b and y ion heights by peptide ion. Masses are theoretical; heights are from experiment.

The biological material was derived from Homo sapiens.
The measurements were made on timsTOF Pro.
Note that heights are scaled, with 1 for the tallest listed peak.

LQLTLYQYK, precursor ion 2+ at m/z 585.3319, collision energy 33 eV
242.150: 0.500 b2
310.176: 0.697 y2
438.235: 0.549 y3
601.298: 0.648 y4
714.382: 0.268 y5
815.430: 0.627 y6
928.514: 1.000 y7
1056.572: 0.563 y8

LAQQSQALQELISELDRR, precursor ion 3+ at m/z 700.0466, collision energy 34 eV
313.187: 0.615 b3
331.220: 1.000 y2
686.383: 0.615 y11(2+)
721.902: 0.918 y12(2+)
775.406: 0.558 y6
785.931: 0.885 y13(2+)
829.447: 0.926 y14(2+)
893.476: 0.836 y15(2+)
957.506: 0.935 y16(2+)
1001.574: 0.820 y8

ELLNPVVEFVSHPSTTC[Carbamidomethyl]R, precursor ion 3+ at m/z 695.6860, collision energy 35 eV
596.282: 0.166 y10(2+)
624.277: 0.467 y5
710.338: 0.457 y12(2+)
721.330: 0.357 y6
759.872: 0.809 y13(2+)
808.398: 0.271 y14(2+)
825.430: 0.045 b15(2+)
858.389: 0.342 y7
865.420: 0.422 y15(2+)
945.421: 1.000 y8
1044.489: 0.131 y9
1191.557: 0.276 y10
1320.600: 0.352 y11

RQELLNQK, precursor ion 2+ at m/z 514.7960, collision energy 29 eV
414.210: 0.336 b3
527.294: 0.643 b4
640.378: 1.000 b5
754.421: 0.657 b6
882.479: 0.314 b7

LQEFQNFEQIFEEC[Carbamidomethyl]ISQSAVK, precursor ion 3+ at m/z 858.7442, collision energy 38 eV
242.150: 0.740 b2
371.193: 0.822 b3
404.250: 0.225 y4
518.261: 0.627 b4
532.309: 0.668 y5
575.774: 0.497 y10(2+)
619.341: 0.977 y6
646.320: 0.834 b5
649.308: 0.627 y11(2+)
732.425: 0.639 y7
760.362: 0.385 b6
769.880: 0.533 y13(2+)
892.456: 0.473 y8
907.431: 0.550 b7
1021.498: 0.692 y9
1028.986: 0.479 y17(2+)
1036.473: 0.598 b8
1102.520: 0.361 y18(2+)
1150.541: 0.237 y10
1164.532: 1.000 b9
1277.616: 0.367 b10
1297.609: 0.124 y11
1424.684: 0.059 b11

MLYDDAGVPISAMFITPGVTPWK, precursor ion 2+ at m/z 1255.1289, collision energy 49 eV
430.245: 0.686 y3
523.222: 0.535 b4
531.293: 0.478 y4
709.286: 0.773 b6
766.308: 0.503 b7
784.435: 0.396 y7
865.376: 1.000 b8
885.483: 0.591 y8
998.567: 0.440 y9
1075.513: 0.434 b10
1145.635: 0.340 y10
1644.882: 0.057 y15